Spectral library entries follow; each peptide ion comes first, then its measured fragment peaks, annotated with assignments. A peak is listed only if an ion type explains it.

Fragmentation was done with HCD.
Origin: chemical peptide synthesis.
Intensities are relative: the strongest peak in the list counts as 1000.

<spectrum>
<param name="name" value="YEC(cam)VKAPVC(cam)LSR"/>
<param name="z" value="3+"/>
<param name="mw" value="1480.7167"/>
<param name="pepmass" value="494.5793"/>
<masses>133.043 136.076 175.119 201.124 228.171 232.111 260.107 262.151 265.118 268.137 293.113 366.198 375.235 388.204 401.715 424.701 453.143 459.237 465.763 488.576 488.901 515.298 535.265 586.310 586.805 595.312 634.334 650.827 659.833 731.387 751.348 802.424 930.521</masses>
<heights>46 498 48 27 26 91 63 39 460 34 235 116 87 31 46 40 66 79 154 43 53 118 263 39 42 1000 64 144 390 324 50 191 104</heights>
<ann>"imm. C(cam)" "imm. Y" "y1" "LS internal" "VK internal" "C(cam)V-CO internal" "C(cam)V internal" "y2" "a2" "y4^2" "b2" "y6^2" "y3" "C(cam)VK internal" "y7^2" "b7^2" "b3" "C(cam)VKA internal" "y8^2" "parent-H2O^3" "parent-NH3^3" "y9^2" "y4" "y10-H2O^2" "y10-NH3^2" "y10^2" "y5" "y11-H2O^2" "y11^2" "y6" "b6" "y7" "y8"</ann>
</spectrum>
Confidence in the match: 0.99

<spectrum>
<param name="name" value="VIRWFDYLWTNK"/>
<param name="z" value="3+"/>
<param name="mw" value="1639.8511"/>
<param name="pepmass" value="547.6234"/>
<masses>120.080 129.102 136.076 147.112 159.091 185.165 213.160 249.158 261.155 266.131 274.645 277.152 331.187 362.202 369.257 409.222 490.750 530.274 531.260 538.292 605.285 661.366 702.409 714.857 715.355 771.397 817.435 824.433 939.453 980.498 1093.583</masses>
<heights>169 293 597 129 242 226 93 121 224 139 175 77 161 432 93 230 199 179 109 124 145 624 144 446 466 276 900 277 198 1000 226</heights>
<ann>"imm. F" "y1-H2O" "imm. Y" "y1" "imm. W" "a2" "b2" "YL-CO internal" "y2" "y4-NH3^2" "y4^2" "YL internal" "y5^2" "y3" "b3" "b6^2" "b7^2" "y4-H2O" "y4-NH3" "b8-H2O^2" "RWFD internal" "y5" "b5" "y10^2" "y10^2 M+1" "y11^2" "b6" "y6" "y7" "b7" "b8"</ann>
</spectrum>
Confidence in the match: 0.99